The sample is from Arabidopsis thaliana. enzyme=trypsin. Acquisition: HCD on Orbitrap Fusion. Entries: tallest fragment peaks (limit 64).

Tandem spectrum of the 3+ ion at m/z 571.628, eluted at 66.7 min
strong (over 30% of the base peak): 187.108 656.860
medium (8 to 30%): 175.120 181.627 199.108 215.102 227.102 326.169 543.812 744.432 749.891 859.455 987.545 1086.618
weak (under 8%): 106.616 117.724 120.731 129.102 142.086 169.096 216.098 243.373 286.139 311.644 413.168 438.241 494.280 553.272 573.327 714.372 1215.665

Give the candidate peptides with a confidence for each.
DVADPEVKDDEVLIR
Conf.: 0.99
Lower-ranked matches: -

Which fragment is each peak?
y(1) at 175.120; a(2) at 187.108; int. PE-28 at 199.108; b(2) at 215.102; int. PE at 227.102; b(3) at 286.139; int. PEV at 326.169; int. ADPE at 413.168; y(8)^2+ at 494.280; y(9)^2+ at 543.812; y(11)^2+ at 656.860; y(12)^2+ at 714.372; y(6) at 744.432; y(13)^2+ at 749.891; y(7) at 859.455; y(8) at 987.545; y(9) at 1086.618; y(10) at 1215.665